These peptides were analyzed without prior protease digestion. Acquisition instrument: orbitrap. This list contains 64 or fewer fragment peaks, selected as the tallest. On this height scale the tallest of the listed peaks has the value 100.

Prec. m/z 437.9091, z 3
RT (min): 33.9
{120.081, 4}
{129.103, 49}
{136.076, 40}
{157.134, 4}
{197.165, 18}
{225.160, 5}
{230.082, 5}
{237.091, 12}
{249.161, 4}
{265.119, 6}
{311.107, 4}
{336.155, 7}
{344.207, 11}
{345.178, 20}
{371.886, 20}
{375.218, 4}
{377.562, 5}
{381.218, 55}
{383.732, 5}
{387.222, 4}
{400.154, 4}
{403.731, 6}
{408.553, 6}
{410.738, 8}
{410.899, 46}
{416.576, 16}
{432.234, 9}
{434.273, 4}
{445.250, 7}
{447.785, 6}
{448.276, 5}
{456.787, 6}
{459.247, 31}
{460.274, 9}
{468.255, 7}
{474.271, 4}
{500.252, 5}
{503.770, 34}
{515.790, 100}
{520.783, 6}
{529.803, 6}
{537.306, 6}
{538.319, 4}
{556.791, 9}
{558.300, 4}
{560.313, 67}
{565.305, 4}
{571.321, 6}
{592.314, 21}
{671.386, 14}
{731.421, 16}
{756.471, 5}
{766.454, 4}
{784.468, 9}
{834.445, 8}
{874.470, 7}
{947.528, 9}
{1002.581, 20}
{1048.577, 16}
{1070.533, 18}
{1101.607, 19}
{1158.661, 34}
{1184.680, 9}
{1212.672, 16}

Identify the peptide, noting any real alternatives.
KLADRSKIYM(+15.99)A
Match confidence: 0.99

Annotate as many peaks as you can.
136.076 = imm Y | 225.160 = b2-NH3 | 237.091 = y2 | 336.155 = y3-CH4SO | 400.154 = y3 | 416.576 = prec-CH4SO³⁺ | 432.234 = prec-NH3³⁺ | 447.785 = b8-H2O²⁺ | 448.276 = b8-NH3²⁺ | 456.787 = b8²⁺ | 468.255 = y8-CH4SO²⁺ | 500.252 = y8²⁺ | 529.803 = b9-NH3²⁺ | 538.319 = b9²⁺ | 560.313 = y10-CH4SO²⁺ | 592.314 = y10²⁺ | 671.386 = b6 | 1070.533 = y9 | 1158.661 = b10-CH4SO

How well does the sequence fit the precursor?
The error is +2.9 ppm relative to the theoretical m/z of 437.9078.

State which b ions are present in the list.
b6, b8 and b9.